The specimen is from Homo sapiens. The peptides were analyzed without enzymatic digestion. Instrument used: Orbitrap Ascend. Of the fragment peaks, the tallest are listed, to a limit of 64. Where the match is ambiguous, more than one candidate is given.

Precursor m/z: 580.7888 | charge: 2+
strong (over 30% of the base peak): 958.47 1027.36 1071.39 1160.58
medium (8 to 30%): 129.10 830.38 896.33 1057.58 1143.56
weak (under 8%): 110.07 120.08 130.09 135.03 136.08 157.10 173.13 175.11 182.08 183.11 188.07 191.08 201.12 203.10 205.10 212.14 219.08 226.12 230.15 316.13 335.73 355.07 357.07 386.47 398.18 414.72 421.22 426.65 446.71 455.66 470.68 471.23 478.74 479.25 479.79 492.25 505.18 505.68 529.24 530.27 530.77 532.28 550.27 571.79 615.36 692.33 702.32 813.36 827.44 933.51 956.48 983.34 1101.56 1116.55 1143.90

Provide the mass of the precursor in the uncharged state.
That works out to 1159.563 Da: (m/z − 1.00728) × 2.

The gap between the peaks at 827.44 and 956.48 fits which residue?
Delta = 129.04; match: glutamate (E) (residue mass 129.04).

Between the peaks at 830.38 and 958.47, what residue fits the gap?
Spacing 128.09 -> lysine (K), residue mass 128.09.

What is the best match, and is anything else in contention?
{"TTKQRPDEW": "secure"}

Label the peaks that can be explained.
  205.10 y1
  702.32 y5
  830.38 y6
  958.47 y7
  530.27 y8^2
  203.10 b2
  615.36 b5
  827.44 b7
  956.48 b8
  478.74 b8^2
  316.13 y2-H2O
  813.36 y6-NH3
  471.23 y7-NH3^2
  175.11 a2
  571.79 parent-H2O^2

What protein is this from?
Phospholipid-transporting ATPase IA (ATP8A1, Q9Y2Q0), residues 1156 to 1164.

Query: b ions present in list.
b2, b5, b7 and b8.

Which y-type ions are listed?
y1, y5, y6, y7 and y8.